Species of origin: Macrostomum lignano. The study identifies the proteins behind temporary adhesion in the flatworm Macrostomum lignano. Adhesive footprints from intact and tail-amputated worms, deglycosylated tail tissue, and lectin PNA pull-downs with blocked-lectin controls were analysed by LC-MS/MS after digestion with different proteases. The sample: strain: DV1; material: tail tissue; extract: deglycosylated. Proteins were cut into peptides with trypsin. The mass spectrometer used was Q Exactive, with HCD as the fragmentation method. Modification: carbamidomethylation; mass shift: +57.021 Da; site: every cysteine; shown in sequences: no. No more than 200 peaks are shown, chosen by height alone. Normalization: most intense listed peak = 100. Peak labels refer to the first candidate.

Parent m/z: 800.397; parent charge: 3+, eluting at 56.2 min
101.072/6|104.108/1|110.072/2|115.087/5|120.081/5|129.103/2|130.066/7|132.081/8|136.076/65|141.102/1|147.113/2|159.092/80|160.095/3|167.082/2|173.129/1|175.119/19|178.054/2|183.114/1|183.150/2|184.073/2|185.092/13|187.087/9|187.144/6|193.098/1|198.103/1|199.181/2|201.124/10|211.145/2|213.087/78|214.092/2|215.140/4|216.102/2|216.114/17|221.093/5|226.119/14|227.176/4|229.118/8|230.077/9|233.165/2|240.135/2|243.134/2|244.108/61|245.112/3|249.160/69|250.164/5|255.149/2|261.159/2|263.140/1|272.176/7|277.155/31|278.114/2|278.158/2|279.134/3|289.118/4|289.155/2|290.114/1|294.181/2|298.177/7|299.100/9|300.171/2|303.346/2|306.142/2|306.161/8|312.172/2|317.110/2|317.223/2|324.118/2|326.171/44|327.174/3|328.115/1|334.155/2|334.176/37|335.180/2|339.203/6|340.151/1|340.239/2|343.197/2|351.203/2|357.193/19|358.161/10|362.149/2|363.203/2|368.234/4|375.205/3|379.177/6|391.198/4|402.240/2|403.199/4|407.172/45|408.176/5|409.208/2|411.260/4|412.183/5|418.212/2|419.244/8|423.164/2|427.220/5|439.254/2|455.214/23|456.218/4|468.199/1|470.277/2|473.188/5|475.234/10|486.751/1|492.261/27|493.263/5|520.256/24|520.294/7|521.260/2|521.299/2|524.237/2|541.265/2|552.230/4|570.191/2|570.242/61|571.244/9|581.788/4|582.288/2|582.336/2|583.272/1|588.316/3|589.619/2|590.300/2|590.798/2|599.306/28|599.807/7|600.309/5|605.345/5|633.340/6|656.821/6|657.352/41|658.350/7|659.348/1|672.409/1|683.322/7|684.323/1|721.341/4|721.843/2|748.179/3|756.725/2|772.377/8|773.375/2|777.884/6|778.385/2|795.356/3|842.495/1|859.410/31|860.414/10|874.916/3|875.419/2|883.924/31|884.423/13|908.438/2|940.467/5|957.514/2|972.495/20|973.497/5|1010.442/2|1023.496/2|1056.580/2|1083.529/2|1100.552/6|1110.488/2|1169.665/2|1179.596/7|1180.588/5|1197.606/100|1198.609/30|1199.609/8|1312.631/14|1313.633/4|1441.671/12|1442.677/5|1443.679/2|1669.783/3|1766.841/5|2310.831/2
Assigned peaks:
* 175.119 = y1+ +R
* 306.161 = y2+ +M
* 419.244 = y3+ +L
* 520.294 = y4+ +T
* 657.352 = y5+ +H
* 772.377 = y6+ +N[+0.9840]
* 859.410 = y7+ +S
* 972.495 = y8+ +L
* 486.751 = y8++
* 1100.552 = y9+ +Q
* 1197.606 = y10+ +P
* 599.306 = y10++
* 1312.631 = y11+ +D
* 656.821 = y11++
* 1441.671 = y12+ +E
* 721.341 = y12++
* 777.884 = y13++ +I
* 1669.783 = y14+ +D
* 1766.841 = y15+ +P
* 883.924 = y15++
* 940.467 = y16++ +L
* 277.155 = b2+ +IY
* 334.176 = b3+ +G
* 520.256 = b4+ +W
* 633.340 = b5+ +L
* 1083.529 = y9-NH3+
* 1179.596 = y10-H2O+
* 590.300 = y10-H2O++
* 874.916 = y15-H2O++
* 249.160 = a2+
* 492.261 = a4+
* 605.345 = a5+
* 173.129 = internal LS-CO
* 183.114 = internal LS-H2O
* 183.150 = internal LP-CO
* 185.092 = internal PD-CO
* 187.144 = internal TL-CO
* 193.098 = internal YG-CO
* 201.124 = internal LS
* 211.145 = internal LP
* 213.087 = internal PD
* 215.140 = internal TL
* 216.114 = internal GW-CO
* 221.093 = internal YG
* 226.119 = internal PQ
* 229.118 = internal DI
* 243.134 = internal IE
* 244.108 = internal GW
* 272.176 = internal WL-CO
* 300.171 = internal WL
* 326.171 = internal LPD
* 339.203 = internal PQL
* 340.151 = internal DIE-H2O
* 357.193 = internal GWL
* 358.161 = internal DIE
* 407.172 = internal YGW
* 439.254 = internal LPDI
* 455.214 = internal PDIE
* 473.188 = internal DIED
* 541.265 = internal PQLSN[+0.9840]
* 570.242 = internal PDIED
* 101.072 = immonium Q
* 110.072 = immonium H
* 136.076 = immonium Y
* 159.092 = immonium W
* 160.095 = immonium W 13C
* 214.092 = internal PD 13C
* 245.112 = internal GW 13C
* 250.164 = a2+ 13C
* 278.158 = b2+ 13C
* 327.174 = internal LPD 13C
* 335.180 = b3+ 13C
* 408.176 = internal YGW 13C
* 456.218 = internal PDIE 13C
* 493.263 = a4+ 13C
* 521.260 = b4+ 13C
* 521.299 = y4+ 13C
* 571.244 = internal PDIED 13C
* 590.798 = y10-H2O++ 13C
* 599.807 = y10++ 13C
* 600.309 = y10++ 13C2
* 658.350 = y5+ 13C
* 659.348 = y5+ 13C2
* 721.843 = y12++ 13C
* 773.375 = y6+ 13C
* 778.385 = y13++ 13C
* 860.414 = y7+ 13C
* 875.419 = y15-H2O++ 13C
* 884.423 = y15++ 13C
* 973.497 = y8+ 13C
* 1198.609 = y10+ 13C
* 1199.609 = y10+ 13C2
* 1313.633 = y11+ 13C
* 1442.677 = y12+ 13C
* 1443.679 = y12+ 13C2
Shortlist:
1. IYGWLPDIEDPQLSN[+0.9840]HTLMR, probability 99%
Molecular formula: C108H163N27O33S
Bond coverage: 18 of 19
Residues the ladder does not order: I1-Y2